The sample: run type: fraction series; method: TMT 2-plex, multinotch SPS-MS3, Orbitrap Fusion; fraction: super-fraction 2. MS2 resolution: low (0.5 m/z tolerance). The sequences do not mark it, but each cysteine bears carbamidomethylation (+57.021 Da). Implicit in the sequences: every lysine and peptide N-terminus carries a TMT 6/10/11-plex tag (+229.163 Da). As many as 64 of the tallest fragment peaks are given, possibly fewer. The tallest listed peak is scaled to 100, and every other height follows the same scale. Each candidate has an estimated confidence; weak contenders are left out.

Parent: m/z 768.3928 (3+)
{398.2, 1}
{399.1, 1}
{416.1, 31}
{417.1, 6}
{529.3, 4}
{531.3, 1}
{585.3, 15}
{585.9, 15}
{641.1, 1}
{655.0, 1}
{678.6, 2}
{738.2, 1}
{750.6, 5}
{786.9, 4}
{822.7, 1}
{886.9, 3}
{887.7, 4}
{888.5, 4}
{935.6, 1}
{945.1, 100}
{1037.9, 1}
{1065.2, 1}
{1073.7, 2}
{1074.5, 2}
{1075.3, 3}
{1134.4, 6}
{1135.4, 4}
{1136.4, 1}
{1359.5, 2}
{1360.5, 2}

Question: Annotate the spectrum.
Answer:
m/z 416.1: y4 or b1
m/z 585.3: b6²⁺
m/z 1134.4: y10
m/z 1135.4: y10 M+1
m/z 529.3: b2
m/z 786.9: b9²⁺
m/z 886.9: b11²⁺

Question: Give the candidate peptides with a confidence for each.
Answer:
1) WIPKADWGCAEDPSGR	0.99

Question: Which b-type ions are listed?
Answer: b2, b6, b9 and b11.

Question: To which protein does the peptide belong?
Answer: Asparagine synthetase [glutamine-hydrolyzing] 1 (ASN1, P49089), residues 547 to 562 (not unique: other genes encoding it, 1).

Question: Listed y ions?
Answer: y10.